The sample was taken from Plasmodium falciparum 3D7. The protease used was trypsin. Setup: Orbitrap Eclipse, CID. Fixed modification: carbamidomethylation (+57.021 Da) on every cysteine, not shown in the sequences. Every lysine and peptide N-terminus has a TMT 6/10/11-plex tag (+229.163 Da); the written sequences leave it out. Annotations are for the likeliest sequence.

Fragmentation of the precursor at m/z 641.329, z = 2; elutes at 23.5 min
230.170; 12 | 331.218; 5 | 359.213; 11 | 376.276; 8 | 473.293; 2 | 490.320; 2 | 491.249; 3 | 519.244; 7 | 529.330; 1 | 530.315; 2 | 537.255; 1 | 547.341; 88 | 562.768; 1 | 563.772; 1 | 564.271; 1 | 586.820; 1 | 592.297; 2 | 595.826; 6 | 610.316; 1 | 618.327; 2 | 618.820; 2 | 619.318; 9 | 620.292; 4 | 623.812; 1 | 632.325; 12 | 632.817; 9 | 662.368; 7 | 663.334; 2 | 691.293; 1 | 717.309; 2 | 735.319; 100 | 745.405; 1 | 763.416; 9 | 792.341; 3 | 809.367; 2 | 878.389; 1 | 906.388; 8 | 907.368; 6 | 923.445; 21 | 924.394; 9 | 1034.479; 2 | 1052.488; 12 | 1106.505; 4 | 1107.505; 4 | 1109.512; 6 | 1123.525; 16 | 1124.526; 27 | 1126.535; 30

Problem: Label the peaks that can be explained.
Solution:
230.170,cleaved tag
331.218,a1+
359.213,b1+
376.276,y1+
473.293,y2-NH3+
490.320,y2+
491.249,a2+
519.244,b2+
529.330,y3-H2O+
530.315,y3-NH3+
547.341,y3+
592.297,a3+
620.292,b3+
632.325,prec-H2O++
632.817,prec-NH3++
662.368,y4+
717.309,b4-H2O+
735.319,b4+
745.405,y5-H2O+
763.416,y5+
792.341,b5+
878.389,a6+
906.388,b6+
923.445,y6+

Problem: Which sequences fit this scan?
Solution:
1) ECTDGNK: firm

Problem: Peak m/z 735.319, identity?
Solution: m/z 735.319 is b4+: the first 4 residues (ECTD), charge 1+.

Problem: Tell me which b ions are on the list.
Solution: b1, b2, b3, b4, b5 and b6.

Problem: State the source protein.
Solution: Merozoite surface protein 2 (MSP2, P50498), residues 228 to 234; number of other genes with the same peptide: 1.

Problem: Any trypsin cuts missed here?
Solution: No site was missed.